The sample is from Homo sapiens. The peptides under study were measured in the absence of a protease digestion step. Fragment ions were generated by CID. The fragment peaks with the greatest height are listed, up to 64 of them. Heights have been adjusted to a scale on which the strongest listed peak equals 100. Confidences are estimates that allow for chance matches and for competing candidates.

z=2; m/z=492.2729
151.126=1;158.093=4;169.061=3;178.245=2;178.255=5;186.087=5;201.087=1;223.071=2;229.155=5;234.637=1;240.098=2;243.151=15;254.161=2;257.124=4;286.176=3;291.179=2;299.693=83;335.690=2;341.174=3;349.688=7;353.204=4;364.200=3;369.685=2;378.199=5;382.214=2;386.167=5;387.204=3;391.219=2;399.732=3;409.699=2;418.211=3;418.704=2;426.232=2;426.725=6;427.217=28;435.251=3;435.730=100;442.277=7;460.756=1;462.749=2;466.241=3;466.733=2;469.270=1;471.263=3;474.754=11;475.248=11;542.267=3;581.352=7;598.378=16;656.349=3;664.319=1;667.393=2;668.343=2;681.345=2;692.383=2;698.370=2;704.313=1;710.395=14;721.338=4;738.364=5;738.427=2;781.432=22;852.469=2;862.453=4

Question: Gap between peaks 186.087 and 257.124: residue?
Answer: Taking the difference yields 71.037, in agreement with alanine (A), residue mass 71.037.

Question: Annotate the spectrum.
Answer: a2 = 158.093, b2-NH3 = 169.061, b2 = 186.087, internal-AE = 201.087, y2 = 229.155, b3-NH3 = 240.098, b3 = 257.124, y3 = 286.176, y5-NH3++ = 291.179, y5++ = 299.693, b6-NH3++ = 341.174, b6++ = 349.688, b7-NH3++ = 369.685, b7++ = 378.199, b4 = 386.167, y7-NH3++ = 391.219, y7++ = 399.732, b8-NH3++ = 418.211, b8++ = 426.725, y8++ = 435.251, y4 = 442.277, b5 = 542.267, y5-NH3 = 581.352, y5 = 598.378, b6-NH3 = 681.345, b6 = 698.370, y6-NH3 = 710.395, b7-NH3 = 738.364, y7-NH3 = 781.432, y8-NH3 = 852.469

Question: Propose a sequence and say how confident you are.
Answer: NAAERRGPL
Probability correct: 99%

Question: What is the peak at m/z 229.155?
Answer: The signal at m/z 229.155 is annotated y2: the last 2 residues (PL), charge 1+.

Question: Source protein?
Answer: HLA class II histocompatibility antigen, DR alpha chain (HLA-DRA, P01903), residues 246 to 254.

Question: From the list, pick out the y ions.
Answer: y2, y3, y4, y5, y7 and y8.